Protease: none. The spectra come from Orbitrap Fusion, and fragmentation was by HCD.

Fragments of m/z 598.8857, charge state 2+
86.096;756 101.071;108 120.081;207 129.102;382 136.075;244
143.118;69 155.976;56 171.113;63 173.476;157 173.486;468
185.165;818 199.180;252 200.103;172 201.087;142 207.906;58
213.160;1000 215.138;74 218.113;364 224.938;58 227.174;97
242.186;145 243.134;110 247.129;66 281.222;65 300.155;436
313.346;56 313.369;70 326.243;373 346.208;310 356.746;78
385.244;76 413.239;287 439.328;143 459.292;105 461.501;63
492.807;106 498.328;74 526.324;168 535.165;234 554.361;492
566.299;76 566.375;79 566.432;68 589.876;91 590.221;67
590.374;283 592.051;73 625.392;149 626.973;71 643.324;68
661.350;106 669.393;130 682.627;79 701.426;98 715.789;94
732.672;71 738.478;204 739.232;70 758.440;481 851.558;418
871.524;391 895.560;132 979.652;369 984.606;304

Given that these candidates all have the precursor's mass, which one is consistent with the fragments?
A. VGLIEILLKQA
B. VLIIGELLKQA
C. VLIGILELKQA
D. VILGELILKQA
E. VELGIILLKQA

Answer: B
How many b and y ions match? 8 for A, 15 for B, 13 for C, 13 for D and 8 for E.

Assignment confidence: high
Peak assignments:
218.113	y(2)+
346.208	y(3)+
459.292	y(4)+
758.440	y(7)+
871.524	y(8)+
984.606	y(9)+
492.807	y(9)++
213.160	b(2)+
326.243	b(3)+
439.328	b(4)+
625.392	b(6)+
738.478	b(7)+
851.558	b(8)+
979.652	b(9)+
554.361	b(10)++
200.103	y(2)-H2O+
201.087	y(2)-NH3+
185.165	a(2)+
589.876	prec-H2O++
590.374	prec-NH3++
143.118	internal-IG-CO
171.113	internal-IG
199.180	internal-LI-CO
215.138	internal-EL-CO
227.174	internal-LI
242.186	internal-LK
243.134	internal-EL
300.155	internal-IGE
413.239	internal-IIGE
86.096	immonium L/I
101.071	immonium Q